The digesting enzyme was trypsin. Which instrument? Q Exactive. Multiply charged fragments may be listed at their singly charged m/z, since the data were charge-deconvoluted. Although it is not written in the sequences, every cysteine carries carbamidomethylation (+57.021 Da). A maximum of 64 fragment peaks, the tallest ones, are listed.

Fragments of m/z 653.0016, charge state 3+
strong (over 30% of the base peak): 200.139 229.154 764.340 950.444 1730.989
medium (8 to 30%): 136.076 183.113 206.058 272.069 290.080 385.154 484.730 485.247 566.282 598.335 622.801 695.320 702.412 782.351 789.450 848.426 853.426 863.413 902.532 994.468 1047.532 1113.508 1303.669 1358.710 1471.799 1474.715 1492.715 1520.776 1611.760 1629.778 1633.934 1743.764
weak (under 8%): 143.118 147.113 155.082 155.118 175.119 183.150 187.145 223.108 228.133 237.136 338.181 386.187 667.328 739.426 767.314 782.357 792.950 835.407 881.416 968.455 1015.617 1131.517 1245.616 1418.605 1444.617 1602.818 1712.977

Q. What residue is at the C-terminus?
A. L/I = leucine or isoleucine.

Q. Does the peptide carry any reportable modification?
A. Negative.

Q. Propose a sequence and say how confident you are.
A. RTHNGESVSYLFTHVPL
ID confidence: 99%

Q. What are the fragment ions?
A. [(136.076, "Imm-Y"), (229.154, "y2"), (338.181, "internal THV"), (484.730, "b9^2"), (485.247, "internal FTHV"), (566.282, "b5"), (622.801, "b11^2"), (667.328, "a6"), (695.320, "b6"), (764.340, "b7-H2O"), (782.351, "b7"), (853.426, "a8"), (863.413, "b8-H2O"), (881.416, "b8"), (950.444, "b9-H2O"), (968.455, "b9"), (1113.508, "b10-H2O"), (1131.517, "b10"), (1474.715, "b13-H2O"), (1492.715, "b13"), (1611.760, "b14-H2O"), (1629.778, "b14")]